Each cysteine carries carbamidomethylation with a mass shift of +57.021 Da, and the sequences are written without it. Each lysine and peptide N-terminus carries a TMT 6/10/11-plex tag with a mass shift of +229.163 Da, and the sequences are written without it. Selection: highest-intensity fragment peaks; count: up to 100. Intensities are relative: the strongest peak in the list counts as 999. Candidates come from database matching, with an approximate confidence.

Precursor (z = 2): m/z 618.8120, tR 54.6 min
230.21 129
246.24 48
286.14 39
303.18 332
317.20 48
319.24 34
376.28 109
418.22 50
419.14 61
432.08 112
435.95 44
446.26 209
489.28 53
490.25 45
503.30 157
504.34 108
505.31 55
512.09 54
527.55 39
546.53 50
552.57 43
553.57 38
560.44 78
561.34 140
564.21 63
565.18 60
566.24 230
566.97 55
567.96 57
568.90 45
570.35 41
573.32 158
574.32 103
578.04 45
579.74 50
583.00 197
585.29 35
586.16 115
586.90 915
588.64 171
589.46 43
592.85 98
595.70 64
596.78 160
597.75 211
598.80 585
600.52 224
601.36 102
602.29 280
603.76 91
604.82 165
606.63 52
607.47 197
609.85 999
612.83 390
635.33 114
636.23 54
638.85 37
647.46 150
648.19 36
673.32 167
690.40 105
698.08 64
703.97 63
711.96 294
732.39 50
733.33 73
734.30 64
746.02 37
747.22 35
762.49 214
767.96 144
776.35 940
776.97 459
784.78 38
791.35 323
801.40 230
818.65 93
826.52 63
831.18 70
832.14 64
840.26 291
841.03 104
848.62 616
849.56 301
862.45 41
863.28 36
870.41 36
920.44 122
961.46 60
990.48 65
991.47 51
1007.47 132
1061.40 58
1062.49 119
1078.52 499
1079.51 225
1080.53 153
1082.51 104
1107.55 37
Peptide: SEGVAQCTR
Chance of being right: 99%
PTMs: only the fixed ones
Formula: C46[13C]4H86N15[15N]O18S
Theoretical neutral mass: 1235.6131 Da
Precursor mass error: -3.0 ppm
Bonds covered: 8 of 8
Peptide ends: one end was not made by the enzyme
Order taken from the database: none
Peak identities: b1 317.20, y3-17 419.14, b2 446.26, b3 503.30, y4 564.21, b4 602.29, p-18^2+ 609.85, y5 635.33, y5 isotope 636.23, b5 673.32, y7 791.35, b6 801.40, y8 920.44, b7 961.46, b8 1062.49

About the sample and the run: Derived from Rattus norvegicus. Rats were fed a choline-deficient L-amino acid-defined (CDAA) diet with cholesterol to induce NASH or a choline-supplemented (CSAA) control diet, and liver and plasma were profiled by TMT proteomics at 12 weeks to find fibrosis-predictive plasma biomarkers. Healthy and diseased animals were distributed equally across TMT plexes, and the results were integrated with liver RNA-Seq and histology. Experimental condition: strain: Han Wistar (RjHan:WI); time: 12 weeks on diet; diet: CDAA and CSAA animals mixed in one TMT plex. The proteins were cleaved with trypsin. Fragmentation was carried out by CID, with Orbitrap Fusion Lumos as the instrument. Fragment masses are of low resolution, good to about 0.5 m/z.